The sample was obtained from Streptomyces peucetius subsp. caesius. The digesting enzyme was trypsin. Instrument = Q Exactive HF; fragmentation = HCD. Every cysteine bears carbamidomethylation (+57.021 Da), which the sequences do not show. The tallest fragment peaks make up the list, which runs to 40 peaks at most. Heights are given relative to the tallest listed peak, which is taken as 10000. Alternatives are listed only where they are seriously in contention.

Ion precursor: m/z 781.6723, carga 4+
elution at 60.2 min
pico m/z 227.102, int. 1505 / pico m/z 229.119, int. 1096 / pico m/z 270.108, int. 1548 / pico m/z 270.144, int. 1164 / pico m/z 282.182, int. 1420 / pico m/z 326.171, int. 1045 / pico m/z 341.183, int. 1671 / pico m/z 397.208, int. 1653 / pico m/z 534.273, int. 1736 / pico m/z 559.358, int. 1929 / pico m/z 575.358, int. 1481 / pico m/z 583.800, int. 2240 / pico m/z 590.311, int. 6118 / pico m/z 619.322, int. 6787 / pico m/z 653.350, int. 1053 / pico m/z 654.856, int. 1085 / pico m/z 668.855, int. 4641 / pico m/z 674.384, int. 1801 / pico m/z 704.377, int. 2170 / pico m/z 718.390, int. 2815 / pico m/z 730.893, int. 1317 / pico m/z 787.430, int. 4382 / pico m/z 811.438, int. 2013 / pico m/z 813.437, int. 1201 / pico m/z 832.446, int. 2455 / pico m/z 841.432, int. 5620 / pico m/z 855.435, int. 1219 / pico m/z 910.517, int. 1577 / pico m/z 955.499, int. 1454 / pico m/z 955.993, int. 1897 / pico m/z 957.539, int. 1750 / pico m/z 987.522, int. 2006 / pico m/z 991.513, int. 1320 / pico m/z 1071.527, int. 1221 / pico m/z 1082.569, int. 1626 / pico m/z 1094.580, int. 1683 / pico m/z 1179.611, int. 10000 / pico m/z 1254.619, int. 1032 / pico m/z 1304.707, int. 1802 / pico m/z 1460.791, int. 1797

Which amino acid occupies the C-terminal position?
R = arginine.

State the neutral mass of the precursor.
Taking the proton mass 1.00728 off the m/z and then multiplying by 4 gives 3122.660 Da.

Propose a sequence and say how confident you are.
DRFTALHPEVAVVEVPALPGDVHDLTGLR [0.99]

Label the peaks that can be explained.
  559.358 y5
  674.384 y6
  811.438 y7
  910.517 y8
  1082.569 y10
  1179.611 y11
  590.311 y11 2+
  1460.791 y14
  730.893 y14 2+
  704.377 b6
  841.432 b7
  534.273 b9 2+
  583.800 b10 2+
  619.322 b11 2+
  668.855 b12 2+
  718.390 b13 2+
  832.446 b15 2+
  813.437 a7
  227.102 int PE
  229.119 int EV
  270.108 int PGD
  282.182 int PAL
  326.171 int PEV
  397.208 int PEVA

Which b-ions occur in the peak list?
b6, b7, b9, b10, b11, b12, b13 and b15.